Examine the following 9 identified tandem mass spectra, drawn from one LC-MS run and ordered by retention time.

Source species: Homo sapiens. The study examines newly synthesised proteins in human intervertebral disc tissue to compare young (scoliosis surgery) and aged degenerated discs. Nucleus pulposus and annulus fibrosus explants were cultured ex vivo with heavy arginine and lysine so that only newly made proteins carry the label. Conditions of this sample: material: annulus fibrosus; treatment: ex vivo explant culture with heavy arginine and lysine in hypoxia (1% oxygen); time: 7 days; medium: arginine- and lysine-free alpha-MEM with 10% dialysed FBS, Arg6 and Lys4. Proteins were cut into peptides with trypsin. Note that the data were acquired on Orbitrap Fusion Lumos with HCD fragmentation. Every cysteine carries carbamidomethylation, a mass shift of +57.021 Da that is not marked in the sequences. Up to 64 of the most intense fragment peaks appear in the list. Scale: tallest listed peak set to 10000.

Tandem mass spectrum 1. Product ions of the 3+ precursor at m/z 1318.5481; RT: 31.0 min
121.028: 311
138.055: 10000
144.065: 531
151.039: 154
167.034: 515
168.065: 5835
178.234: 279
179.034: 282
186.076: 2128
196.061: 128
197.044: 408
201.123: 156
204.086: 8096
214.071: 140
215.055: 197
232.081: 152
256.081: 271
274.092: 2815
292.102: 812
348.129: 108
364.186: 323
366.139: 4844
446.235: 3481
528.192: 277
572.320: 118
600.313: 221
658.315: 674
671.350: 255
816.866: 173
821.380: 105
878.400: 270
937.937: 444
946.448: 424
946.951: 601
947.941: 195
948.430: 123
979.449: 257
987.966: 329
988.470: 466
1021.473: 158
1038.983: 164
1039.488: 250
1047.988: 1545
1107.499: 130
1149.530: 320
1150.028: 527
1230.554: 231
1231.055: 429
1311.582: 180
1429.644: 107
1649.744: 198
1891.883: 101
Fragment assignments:
446.235  y4
658.315  y6 +PD
821.380  y7 +Y
878.400  y8 +G
979.449  y9 +T
1107.499  y10 +Q
1429.644  y13 +HAN
201.123  b2 +TV
364.186  b3 +Y
600.313  b5 +VH
671.350  b6 +A
572.320  a5
138.055  HexNAc fragment oxonium
144.065  HexNAc fragment oxonium
168.065  HexNAc-2H2O oxonium
186.076  HexNAc-H2O oxonium
204.086  HexNAc oxonium
366.139  HexHexNAc oxonium
528.192  Hex2HexNAc oxonium
946.448  Y0(2+)
1047.988  Y1(2+)
1149.530  Y2(2+)
1230.554  Y3(2+)
1311.582  Y4(2+)
1891.883  Y0
946.951  Y0(2+) isotope
1150.028  Y2(2+) isotope
1231.055  Y3(2+) isotope
Call: TVYVHANQTGYPDPSSR with an N-glycan of about 2061 Da, composition not settled, taking the precursor as the M+1 isotope peak (high)

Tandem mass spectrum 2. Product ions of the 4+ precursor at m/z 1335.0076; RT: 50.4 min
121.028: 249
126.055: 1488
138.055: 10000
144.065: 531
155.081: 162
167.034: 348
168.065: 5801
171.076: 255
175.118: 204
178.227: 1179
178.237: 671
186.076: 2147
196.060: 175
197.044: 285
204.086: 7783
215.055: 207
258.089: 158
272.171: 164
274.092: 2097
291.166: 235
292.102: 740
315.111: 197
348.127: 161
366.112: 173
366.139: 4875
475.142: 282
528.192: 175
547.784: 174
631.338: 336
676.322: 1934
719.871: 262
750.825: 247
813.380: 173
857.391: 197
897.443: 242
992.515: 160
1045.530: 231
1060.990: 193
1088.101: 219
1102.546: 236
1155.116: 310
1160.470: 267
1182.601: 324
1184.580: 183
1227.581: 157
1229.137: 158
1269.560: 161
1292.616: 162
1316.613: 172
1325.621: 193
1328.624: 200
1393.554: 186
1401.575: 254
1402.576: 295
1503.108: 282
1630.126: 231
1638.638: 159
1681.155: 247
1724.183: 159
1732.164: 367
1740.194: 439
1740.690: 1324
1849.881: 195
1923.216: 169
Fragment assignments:
175.118  y1 +R
272.171  y2 +P
676.322  y5 +PCF
813.380  y6 +H
1401.575  y11
750.825  y12(2+) +V
315.111  b3 +CGP
475.142  b4 +C
138.055  HexNAc fragment oxonium
144.065  HexNAc fragment oxonium
168.065  HexNAc-2H2O oxonium
186.076  HexNAc-H2O oxonium
204.086  HexNAc oxonium
366.139  HexHexNAc oxonium
528.192  Hex2HexNAc oxonium
1638.638  Y0(2+)
1740.194  Y1(2+)
155.081  internal GP
258.089  internal PC
1402.576  y11 isotope
1740.690  Y1(2+) isotope
Call: CGPCPAGFTGNGSHCTDVNECNAHPCFPR carrying about 2061 Da of N-glycan of unsettled composition (high)

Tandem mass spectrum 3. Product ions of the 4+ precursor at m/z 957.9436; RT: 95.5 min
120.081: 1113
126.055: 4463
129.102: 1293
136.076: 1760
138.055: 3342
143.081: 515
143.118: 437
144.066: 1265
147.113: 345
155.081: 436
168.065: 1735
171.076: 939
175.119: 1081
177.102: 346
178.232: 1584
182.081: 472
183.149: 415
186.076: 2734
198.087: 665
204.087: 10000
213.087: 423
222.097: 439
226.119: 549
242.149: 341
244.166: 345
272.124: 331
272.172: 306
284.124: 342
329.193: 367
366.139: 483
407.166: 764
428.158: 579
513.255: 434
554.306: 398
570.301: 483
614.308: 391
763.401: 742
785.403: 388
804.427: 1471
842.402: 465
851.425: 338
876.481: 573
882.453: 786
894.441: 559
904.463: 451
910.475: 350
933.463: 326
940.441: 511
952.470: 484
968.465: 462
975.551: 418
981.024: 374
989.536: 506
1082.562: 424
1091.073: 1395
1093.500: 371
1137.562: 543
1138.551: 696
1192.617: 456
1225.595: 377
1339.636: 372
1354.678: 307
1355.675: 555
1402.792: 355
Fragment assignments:
175.119  y1 +R
513.255  y4 +SHN
763.401  y6 +HL
876.481  y7 +L
975.551  y8 +V
1402.792  y12
138.055  HexNAc fragment oxonium
144.066  HexNAc fragment oxonium
168.065  HexNAc-2H2O oxonium
186.076  HexNAc-H2O oxonium
204.087  HexNAc oxonium
366.139  HexHexNAc oxonium
989.536  Y0(2+)
1091.073  Y1(2+)
1192.617  Y2(2+)
1354.678  Y4(2+)
120.081  imm F
Call: NSFNISNLLVLHLSHNR plus an N-glycan near 1851 Da; its composition is open (high)

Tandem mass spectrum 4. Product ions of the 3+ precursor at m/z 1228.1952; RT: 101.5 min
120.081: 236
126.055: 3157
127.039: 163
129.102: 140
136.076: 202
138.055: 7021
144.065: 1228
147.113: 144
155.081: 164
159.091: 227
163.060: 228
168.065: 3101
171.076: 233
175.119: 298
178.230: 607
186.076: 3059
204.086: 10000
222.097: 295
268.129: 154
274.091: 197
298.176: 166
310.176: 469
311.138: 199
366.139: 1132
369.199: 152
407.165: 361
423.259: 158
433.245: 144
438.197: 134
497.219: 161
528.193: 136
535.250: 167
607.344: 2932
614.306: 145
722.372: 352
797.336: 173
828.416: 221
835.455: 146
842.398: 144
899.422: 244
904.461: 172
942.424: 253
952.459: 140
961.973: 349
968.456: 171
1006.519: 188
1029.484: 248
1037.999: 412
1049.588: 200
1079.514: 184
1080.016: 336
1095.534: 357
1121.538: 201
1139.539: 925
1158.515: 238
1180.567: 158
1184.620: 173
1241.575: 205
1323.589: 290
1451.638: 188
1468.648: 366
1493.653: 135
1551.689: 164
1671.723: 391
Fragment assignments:
147.113  y1 +K
310.176  y2 +Y
423.259  y3 +L
607.344  y5 +PS
722.372  y6 +D
835.455  y7 +L
1049.588  y9 +TL
311.138  b2 +YF
497.219  b3 +W
797.336  b5 +YH
1468.648  b11
129.102  y1-18
138.055  HexNAc fragment oxonium
144.065  HexNAc fragment oxonium
168.065  HexNAc-2H2O oxonium
186.076  HexNAc-H2O oxonium
204.086  HexNAc oxonium
366.139  HexHexNAc oxonium
528.193  Hex2HexNAc oxonium
1037.999  Y0(2+)
1139.539  Y1(2+)
298.176  internal PSL
120.081  imm F
136.076  imm Y
159.091  imm W
Call: YFWYHNDTLLDPSLYK carrying about 1607 Da of N-glycan of unsettled composition, taking the precursor as the M+1 isotope peak (high)

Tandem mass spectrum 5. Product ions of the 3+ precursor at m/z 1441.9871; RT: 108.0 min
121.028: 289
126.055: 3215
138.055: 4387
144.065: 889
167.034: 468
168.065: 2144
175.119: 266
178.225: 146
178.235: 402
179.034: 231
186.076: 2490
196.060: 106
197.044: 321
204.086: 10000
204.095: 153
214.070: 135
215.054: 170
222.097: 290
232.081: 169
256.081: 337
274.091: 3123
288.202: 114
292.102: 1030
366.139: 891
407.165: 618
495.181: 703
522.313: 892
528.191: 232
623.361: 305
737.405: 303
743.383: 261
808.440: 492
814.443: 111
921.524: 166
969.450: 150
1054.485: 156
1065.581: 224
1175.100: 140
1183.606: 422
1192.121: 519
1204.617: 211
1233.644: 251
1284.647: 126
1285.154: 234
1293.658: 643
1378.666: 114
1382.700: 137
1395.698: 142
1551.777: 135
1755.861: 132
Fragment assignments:
175.119  y1 +R
288.202  y2 +L
522.313  y4 +PH
623.361  y5 +T
737.405  y6 +N
808.440  y7 +A
921.524  y8 +L
1065.581  y10 +GS
1551.777  y15
1204.617  b12
814.443  b8-18
138.055  HexNAc fragment oxonium
144.065  HexNAc fragment oxonium
168.065  HexNAc-2H2O oxonium
186.076  HexNAc-H2O oxonium
204.086  HexNAc oxonium
366.139  HexHexNAc oxonium
528.191  Hex2HexNAc oxonium
1192.121  Y0(2+)
1293.658  Y1(2+)
Call: LGLSFNSISAVDNGSLANTPHLR plus an N-glycan near 1940 Da; its composition is open, taking the precursor as the M+1 isotope peak (high)

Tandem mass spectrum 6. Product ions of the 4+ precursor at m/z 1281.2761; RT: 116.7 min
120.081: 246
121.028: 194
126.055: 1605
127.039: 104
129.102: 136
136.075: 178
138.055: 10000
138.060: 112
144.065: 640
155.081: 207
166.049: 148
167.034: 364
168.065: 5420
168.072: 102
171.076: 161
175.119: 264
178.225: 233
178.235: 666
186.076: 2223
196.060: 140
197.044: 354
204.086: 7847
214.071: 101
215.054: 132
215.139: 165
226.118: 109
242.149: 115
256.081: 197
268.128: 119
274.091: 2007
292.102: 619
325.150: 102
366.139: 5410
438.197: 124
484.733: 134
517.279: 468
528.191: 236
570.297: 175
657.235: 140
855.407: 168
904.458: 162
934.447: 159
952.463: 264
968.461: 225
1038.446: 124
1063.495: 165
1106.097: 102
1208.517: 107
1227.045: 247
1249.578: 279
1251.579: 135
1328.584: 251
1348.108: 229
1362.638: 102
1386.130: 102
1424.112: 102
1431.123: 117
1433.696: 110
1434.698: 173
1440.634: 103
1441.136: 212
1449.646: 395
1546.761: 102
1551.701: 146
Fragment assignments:
517.279  y4
934.447  y7 +ECK
1063.495  y8 +E
1249.578  y9 +W
1362.638  y10 +L
1433.696  y11 +A
1227.045  y20(2+)
129.102  y1-18
215.139  a2
138.055  HexNAc fragment oxonium
144.065  HexNAc fragment oxonium
168.065  HexNAc-2H2O oxonium
186.076  HexNAc-H2O oxonium
204.086  HexNAc oxonium
366.139  HexHexNAc oxonium
528.191  Hex2HexNAc oxonium
1348.108  Y0(2+)
1449.646  Y1(2+)
155.081  internal PG
1434.698  y11 isotope
Call: ELPGVCNETMMALWEECKPCLK with an N-glycan of about 2426 Da, composition not settled, taking the precursor as the M+1 isotope peak (high)

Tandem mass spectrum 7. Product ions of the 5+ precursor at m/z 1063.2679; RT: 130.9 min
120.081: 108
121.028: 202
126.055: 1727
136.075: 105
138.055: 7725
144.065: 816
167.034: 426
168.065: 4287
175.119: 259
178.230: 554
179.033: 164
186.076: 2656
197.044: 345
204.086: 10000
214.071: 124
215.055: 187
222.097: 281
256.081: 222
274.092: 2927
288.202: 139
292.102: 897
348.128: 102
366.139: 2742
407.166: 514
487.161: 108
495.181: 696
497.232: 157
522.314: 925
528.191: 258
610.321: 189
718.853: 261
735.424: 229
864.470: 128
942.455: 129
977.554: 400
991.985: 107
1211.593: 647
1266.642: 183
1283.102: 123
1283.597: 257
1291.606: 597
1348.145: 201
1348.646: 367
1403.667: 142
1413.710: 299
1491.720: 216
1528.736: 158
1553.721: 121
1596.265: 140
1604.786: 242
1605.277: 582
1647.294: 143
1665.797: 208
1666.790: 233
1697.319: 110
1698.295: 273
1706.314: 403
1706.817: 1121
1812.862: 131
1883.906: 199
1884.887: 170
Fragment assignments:
175.119  y1 +R
288.202  y2 +L
522.314  y4 +PH
735.424  y6 +NV
864.470  y7 +E
977.554  y8 +L
1266.642  y11 +SSD
1413.710  y12 +F
1528.736  y13 +D
1665.797  y14 +H
1812.862  y15 +F
1883.906  y16 +A
942.455  y16(2+)
991.985  y17(2+) +V
1211.593  y21(2+)
1291.606  y22(2+) +C
1348.145  y23(2+) +I
1283.102  y22-17(2+)
1403.667  y24-17(2+)
497.232  b5-17
610.321  b6-17
138.055  HexNAc fragment oxonium
144.065  HexNAc fragment oxonium
168.065  HexNAc-2H2O oxonium
186.076  HexNAc-H2O oxonium
204.086  HexNAc oxonium
366.139  HexHexNAc oxonium
528.191  Hex2HexNAc oxonium
1604.786  Y0(2+)
1706.314  Y1(2+)
487.161  internal CPND
120.081  imm F
1283.597  y22-17(2+) isotope
1348.646  y23(2+) isotope
1605.277  Y0(2+) isotope
1666.790  y14 isotope
1706.817  Y1(2+) isotope
Call: INGTQICPNDLVAFHDFSSDLENVPHLR, glycosylated (about 2102 Da of glycan, composition uncertain), taking the precursor as the M+2 isotope peak (high)

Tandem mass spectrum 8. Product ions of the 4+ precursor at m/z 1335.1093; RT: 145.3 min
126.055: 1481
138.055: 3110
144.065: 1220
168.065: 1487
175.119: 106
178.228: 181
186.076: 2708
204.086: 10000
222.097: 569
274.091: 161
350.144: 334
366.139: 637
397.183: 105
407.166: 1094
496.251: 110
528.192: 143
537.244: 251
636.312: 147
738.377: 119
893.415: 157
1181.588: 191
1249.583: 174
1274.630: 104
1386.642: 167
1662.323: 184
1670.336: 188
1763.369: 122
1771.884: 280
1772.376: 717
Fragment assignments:
175.119  y1 +R
537.244  y5
636.312  y6 +V
893.415  y8 +QE
1249.583  y11 +NEI
1386.642  y12 +H
496.251  b5
738.377  b7 +LE
138.055  HexNAc fragment oxonium
144.065  HexNAc fragment oxonium
168.065  HexNAc-2H2O oxonium
186.076  HexNAc-H2O oxonium
204.086  HexNAc oxonium
366.139  HexHexNAc oxonium
528.192  Hex2HexNAc oxonium
1181.588  Y1(3+)
1670.336  Y0(2+)
1771.884  Y1(2+)
397.183  internal PNNA
1772.376  Y1(2+) isotope
Call: VPNNALEGLENLTALYLQHNEIQEVGSSMR with an N-glycan of about 1997 Da, composition not settled, taking the precursor as the M+1 isotope peak (high)

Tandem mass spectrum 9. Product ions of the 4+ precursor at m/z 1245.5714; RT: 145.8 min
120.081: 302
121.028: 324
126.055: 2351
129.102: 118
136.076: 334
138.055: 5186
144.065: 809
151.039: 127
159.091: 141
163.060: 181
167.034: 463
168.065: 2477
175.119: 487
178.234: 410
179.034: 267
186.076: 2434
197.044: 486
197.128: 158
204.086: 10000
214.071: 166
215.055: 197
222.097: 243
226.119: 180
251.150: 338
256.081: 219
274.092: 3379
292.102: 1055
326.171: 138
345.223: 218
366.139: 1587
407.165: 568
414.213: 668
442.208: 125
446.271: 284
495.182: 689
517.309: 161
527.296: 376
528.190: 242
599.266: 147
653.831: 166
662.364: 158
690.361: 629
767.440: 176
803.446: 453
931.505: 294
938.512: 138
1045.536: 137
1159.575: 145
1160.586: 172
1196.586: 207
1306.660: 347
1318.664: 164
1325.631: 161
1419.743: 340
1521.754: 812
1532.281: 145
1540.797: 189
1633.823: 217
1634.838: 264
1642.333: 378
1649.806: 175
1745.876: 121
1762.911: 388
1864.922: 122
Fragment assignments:
175.119  y1 +R
345.223  y3 +GL
446.271  y4 +T
517.309  y5 +A
1318.664  y12
251.150  b2 +IH
414.213  b3 +Y
527.296  b4 +L
690.361  b5 +Y
803.446  b6 +L
931.505  b7 +Q
1045.536  b8 +N
1159.575  b9 +N
1306.660  b10 +F
653.831  b10(2+)
1419.743  b11 +I
1649.806  b13 +TE
1762.911  b14 +L
1745.876  b14-17
662.364  a5
138.055  HexNAc fragment oxonium
144.065  HexNAc fragment oxonium
168.065  HexNAc-2H2O oxonium
186.076  HexNAc-H2O oxonium
204.086  HexNAc oxonium
366.139  HexHexNAc oxonium
528.190  Hex2HexNAc oxonium
1540.797  Y0(2+)
1642.333  Y1(2+)
197.128  internal PV
326.171  internal PVE
120.081  imm F
136.076  imm Y
1160.586  b9 isotope
Call: IHYLYLQNNFITELPVESFQNATGLR carrying about 1899 Da of N-glycan of unsettled composition (high)